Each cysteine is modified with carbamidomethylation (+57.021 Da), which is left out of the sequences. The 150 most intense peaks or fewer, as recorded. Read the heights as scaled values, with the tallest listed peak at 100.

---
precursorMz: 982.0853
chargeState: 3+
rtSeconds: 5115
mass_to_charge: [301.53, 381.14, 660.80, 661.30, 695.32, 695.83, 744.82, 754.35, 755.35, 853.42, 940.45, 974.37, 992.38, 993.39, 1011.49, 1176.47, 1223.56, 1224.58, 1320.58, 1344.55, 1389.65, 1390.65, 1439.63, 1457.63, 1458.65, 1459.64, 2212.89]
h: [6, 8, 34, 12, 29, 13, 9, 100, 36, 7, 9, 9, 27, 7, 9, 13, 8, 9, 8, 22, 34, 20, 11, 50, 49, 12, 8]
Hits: {"EMSYQHSEPSPALPS[Phospho]PDASVPSEHER": "high"}
Elemental formula: C121H183N34O48PS
Monoisotopic mass: 2943.2382 Da
Share of listed intensity explained: 72%
Bonds covered: 9 of 25
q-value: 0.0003
Measured neutral mass: 2943.234 Da
Interpreted peaks: 754.35 y6, 853.42 y7, 940.45 y8, 1011.49 y9, 1223.56 y11, 992.38 b8, 1176.47 b10, 1344.55 b12, 1457.63 b13, 1389.65 y13-H3PO4, 695.32 y13-H3PO4²⁺, 974.37 b8-H2O, 1439.63 b13-H2O, 695.83 y13-H3PO4²⁺ 13C, 755.35 y6 13C, 993.39 b8 13C, 1390.65 y13-H3PO4 13C

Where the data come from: The sample comes from Caenorhabditis elegans. The sample: material: whole animals, neuronal proteins labelled by TurboID; genotype: pan-neuronal pkc-1(A160E) gain of function; pan-neuronal TurboID; time: young adult; extract: streptavidin-enriched proteins, phosphopeptides. The enzyme used for digestion was trypsin. Precursors were fragmented using HCD; instrument: Q Exactive HF.